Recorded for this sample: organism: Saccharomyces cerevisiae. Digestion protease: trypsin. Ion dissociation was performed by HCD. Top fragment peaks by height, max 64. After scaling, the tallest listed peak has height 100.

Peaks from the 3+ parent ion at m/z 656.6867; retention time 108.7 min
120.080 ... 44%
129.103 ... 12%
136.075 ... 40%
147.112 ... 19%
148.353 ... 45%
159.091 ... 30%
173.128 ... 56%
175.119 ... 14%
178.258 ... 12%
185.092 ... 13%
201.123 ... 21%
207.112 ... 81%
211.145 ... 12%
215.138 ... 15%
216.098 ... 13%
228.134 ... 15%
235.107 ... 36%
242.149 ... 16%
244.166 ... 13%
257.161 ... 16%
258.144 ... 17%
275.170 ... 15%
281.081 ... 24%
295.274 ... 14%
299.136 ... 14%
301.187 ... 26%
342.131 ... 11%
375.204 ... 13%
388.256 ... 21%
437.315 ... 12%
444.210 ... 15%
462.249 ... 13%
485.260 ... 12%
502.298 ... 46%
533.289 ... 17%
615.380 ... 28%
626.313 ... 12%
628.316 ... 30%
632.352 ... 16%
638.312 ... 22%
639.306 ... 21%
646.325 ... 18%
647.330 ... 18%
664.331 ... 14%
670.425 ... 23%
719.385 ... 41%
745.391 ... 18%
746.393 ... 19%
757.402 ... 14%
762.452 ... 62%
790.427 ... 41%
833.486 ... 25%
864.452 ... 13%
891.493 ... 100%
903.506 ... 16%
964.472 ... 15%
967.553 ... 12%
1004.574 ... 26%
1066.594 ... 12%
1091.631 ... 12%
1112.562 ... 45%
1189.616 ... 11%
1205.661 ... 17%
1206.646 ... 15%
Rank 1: SFSQTLVNSLEFLNIQK 0.99
PTMs: none
Molecular formula: C89H142N22O28
Error: +1.0 ppm
Share of listed intensity explained: 42%
Backbone bonds with an ion: 11 of 16
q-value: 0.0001
Measured neutral mass: 1967.038 Da
Order not shown by the fragments: S1-F2, S3-L6, N8-S9
Annotated peaks: 120.080 -> imm F | 129.103 -> y1-H2O | 147.112 -> y1 | 207.112 -> a2 | 235.107 -> b2 | 257.161 -> y2-H2O | 258.144 -> y2-NH3 | 275.170 -> y2 | 375.204 -> FLN internal | 388.256 -> y3 | 444.210 -> NSLE internal | 502.298 -> y4 | 615.380 -> y5 | 646.325 -> b6-H2O | 664.331 -> b6 | 745.391 -> b7-H2O | 762.452 -> y6 | 891.493 -> y7 | 964.472 -> b9 | 1004.574 -> y8 | 1205.661 -> y10